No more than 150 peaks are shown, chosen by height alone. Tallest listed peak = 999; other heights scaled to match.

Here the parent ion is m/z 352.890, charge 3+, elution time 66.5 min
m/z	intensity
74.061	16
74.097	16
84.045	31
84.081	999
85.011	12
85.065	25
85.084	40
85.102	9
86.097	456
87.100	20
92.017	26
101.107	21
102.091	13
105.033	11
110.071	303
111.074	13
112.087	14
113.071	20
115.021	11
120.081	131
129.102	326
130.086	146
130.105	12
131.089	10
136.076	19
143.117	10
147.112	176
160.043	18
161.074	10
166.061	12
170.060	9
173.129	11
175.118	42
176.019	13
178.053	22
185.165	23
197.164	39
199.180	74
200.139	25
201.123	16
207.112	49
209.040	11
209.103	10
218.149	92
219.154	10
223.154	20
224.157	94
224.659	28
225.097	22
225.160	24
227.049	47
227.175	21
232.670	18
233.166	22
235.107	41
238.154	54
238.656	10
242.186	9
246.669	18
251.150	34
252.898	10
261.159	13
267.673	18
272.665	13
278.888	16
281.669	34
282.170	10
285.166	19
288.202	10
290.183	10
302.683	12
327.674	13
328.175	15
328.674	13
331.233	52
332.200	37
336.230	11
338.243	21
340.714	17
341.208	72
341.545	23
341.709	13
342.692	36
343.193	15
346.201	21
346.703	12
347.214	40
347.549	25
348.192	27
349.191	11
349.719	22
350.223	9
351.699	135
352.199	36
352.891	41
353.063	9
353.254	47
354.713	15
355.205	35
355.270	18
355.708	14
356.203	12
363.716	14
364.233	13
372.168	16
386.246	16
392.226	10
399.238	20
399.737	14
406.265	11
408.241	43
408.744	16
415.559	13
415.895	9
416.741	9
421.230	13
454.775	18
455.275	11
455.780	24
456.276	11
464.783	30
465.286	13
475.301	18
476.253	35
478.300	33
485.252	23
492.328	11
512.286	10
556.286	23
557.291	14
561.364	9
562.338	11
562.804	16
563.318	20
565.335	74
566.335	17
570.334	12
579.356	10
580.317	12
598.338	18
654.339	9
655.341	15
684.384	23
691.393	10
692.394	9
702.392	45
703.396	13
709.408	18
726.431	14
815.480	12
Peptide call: KLLHSFLAK
Match confidence: 0.99
Mods: none
Chemical formula: C51H85N13O11
Explained intensity: 72%
Cleavages seen: 8 of 8
Measured neutral mass: 1055.648 Da
Interpreted peaks: 84.081: immonium K-NH3 | 86.097: immonium L/I | 129.102: y1-H2O | 110.071: immonium H | 147.112: y1 | 130.086: y1-NH3 | 120.081: immonium F | 218.149: y2 | 565.335: y5 | 199.180: int(LL-CO) | 238.154: b4-NH3++ | 331.233: y3 | 207.112: int(SF-CO) | 702.392: y6 | 408.241: y7++ | 352.891: p+++ | 235.107: int(SF) | 85.084: immonium K-NH3 isotope | 347.214: p-NH3+++ | 342.692: y6-H2O++ | 355.205: b6-NH3++ | 251.150: int(LH) | 281.669: b5-NH3++ | 478.300: y4 | 464.783: y8++ | 348.192: int(SFL) | 347.549: p-NH3+++ isotope | 200.139: y2-H2O | 455.780: b8++ | 684.384: y6-H2O | 485.252: int(LHSF) | 233.166: int(FL-CO) | 225.097: int(HS) | 338.243: b3-NH3 | 227.175: int(LL) | 101.107: a1 | 87.100: immonium L/I isotope | 399.238: y7-H2O++ | 223.154: int(LH-CO) | 246.669: b4++ | 475.301: b4-NH3 | 355.270: b3 | 709.408: b6-NH3 | 566.335: y5 isotope | 408.744: y7++ isotope | 74.061: y1++ | 372.168: int(HSF) | 201.123: y2-NH3 | 354.713: b6-H2O++ | 343.193: y6-H2O++ isotope | 726.431: b6 | 399.737: y7-H2O++ isotope | 363.716: b6++ | 355.708: b6-NH3++ isotope | 465.286: y8++ isotope | 111.074: immonium H isotope | 364.233: int(LLH) | 261.159: int(FL) | 703.396: y6 isotope | 130.105: y1-H2O isotope | 815.480: y7 | 562.338: b5-NH3 | 492.328: b4 | 219.154: y2 isotope | 238.656: b4-NH3++ isotope | 290.183: b5++ | 131.089: y1-NH3 isotope | 579.356: b5 | 282.170: b5-NH3++ isotope | 242.186: b2

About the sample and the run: The study covers Homo sapiens and Mus musculus. Enzyme: trypsin. Which instrument? Q Exactive.